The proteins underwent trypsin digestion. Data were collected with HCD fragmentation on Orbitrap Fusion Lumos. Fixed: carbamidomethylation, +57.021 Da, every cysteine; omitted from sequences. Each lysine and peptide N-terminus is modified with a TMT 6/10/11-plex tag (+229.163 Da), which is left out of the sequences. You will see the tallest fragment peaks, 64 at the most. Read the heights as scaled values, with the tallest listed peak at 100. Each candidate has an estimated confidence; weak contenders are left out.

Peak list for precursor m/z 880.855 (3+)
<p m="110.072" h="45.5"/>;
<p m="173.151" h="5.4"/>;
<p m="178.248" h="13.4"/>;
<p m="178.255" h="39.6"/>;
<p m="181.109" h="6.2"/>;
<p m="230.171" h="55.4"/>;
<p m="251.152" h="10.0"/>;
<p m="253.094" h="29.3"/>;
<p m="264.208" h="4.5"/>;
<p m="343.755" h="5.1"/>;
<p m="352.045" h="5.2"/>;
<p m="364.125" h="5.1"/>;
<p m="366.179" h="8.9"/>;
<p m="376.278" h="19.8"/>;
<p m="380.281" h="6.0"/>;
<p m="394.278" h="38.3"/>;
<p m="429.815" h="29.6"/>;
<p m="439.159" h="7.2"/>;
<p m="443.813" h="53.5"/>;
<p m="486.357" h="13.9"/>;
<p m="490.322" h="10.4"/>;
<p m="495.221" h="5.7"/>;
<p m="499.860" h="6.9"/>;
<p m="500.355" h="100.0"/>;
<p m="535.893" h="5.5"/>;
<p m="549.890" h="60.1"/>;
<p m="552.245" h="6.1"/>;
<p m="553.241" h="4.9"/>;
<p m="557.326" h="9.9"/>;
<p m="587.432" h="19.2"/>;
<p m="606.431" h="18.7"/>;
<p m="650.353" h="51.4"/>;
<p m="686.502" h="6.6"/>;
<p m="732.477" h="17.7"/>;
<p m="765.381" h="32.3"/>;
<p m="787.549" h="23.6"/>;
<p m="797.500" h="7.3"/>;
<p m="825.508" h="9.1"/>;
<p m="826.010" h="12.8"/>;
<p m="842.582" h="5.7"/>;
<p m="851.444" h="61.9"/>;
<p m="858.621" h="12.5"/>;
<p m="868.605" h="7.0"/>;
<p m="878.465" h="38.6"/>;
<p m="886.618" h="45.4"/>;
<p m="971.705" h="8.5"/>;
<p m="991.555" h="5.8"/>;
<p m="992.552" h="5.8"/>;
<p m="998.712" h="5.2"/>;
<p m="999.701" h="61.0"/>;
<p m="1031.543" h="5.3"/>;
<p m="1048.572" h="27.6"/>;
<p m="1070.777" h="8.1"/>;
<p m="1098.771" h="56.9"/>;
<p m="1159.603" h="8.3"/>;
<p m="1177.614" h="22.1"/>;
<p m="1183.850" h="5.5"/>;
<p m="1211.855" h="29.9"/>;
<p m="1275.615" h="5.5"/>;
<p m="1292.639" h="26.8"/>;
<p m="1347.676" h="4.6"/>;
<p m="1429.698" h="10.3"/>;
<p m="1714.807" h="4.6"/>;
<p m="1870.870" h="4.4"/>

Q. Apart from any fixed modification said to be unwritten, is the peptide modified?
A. Nope.

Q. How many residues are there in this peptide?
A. It contains 17 residues.

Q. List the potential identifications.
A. KVTVIVLHDEGILDCNK, 99%

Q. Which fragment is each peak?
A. immonium H at 110.072, intact tag at 230.171, LH internal at 251.152, HD internal at 253.094, b2 2+ at 343.755, LHD internal at 366.179, y1 at 376.278, b3 2+ at 394.278, HDEG internal at 439.159, b4 2+ at 443.813, y2 at 490.322, LHDE internal at 495.221, b5 2+ at 500.355, b6 2+ at 549.890, b1 at 587.432, b7 2+ at 606.431, y3 at 650.353, b2 at 686.502, b9 2+ at 732.477, y4 at 765.381, b3 at 787.549, b11 2+ at 825.508, b11 2+ iso1 at 826.010, a4 at 858.621, b4-H2O at 868.605, y5 at 878.465, b4 at 886.618, a5 at 971.705, y6 at 991.555, y6 iso1 at 992.552, b5 at 999.701, y7-NH3 at 1031.543, y7 at 1048.572, a6 at 1070.777, b6 at 1098.771, y8-H2O at 1159.603, y8 at 1177.614, b7 at 1211.855, y9-NH3 at 1275.615, y9 at 1292.639, y10 at 1429.698